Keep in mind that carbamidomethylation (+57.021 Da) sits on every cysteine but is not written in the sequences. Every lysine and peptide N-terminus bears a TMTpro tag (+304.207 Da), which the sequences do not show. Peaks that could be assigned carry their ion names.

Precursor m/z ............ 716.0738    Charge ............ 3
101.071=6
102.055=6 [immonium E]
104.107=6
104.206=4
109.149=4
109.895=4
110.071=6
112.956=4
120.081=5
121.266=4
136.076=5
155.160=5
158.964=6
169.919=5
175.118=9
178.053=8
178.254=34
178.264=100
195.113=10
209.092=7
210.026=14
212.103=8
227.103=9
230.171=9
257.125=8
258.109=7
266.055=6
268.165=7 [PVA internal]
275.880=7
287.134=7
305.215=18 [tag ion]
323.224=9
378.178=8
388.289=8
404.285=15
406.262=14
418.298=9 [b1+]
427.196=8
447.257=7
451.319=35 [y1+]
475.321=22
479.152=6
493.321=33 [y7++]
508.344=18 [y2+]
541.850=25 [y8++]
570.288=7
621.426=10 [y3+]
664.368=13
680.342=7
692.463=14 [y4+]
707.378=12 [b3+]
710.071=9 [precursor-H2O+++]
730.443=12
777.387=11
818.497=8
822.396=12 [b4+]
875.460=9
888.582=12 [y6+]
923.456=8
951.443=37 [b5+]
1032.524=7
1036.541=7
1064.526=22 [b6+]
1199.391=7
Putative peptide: ICEDEIPPPVALGK [near certain]
Modifications: only the fixed ones
Molecular formula: C84[13C]14H162N18[15N]4O28S
Precursor error: -0.2 ppm
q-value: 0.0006
Protein: Coiled-coil and C2 domain-containing protein 1B (Cc2d1b, Q8BRN9)
Organism: Mus musculus
Order not shown by the fragments: C2-E3, P9-V10

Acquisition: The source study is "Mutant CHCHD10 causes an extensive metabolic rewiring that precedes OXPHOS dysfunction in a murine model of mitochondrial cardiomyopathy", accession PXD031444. Biological source: Mus musculus. Experimental condition: material: heart. Digestion was done with trypsin. Mass spectrometer Orbitrap Fusion Lumos, fragmentation HCD.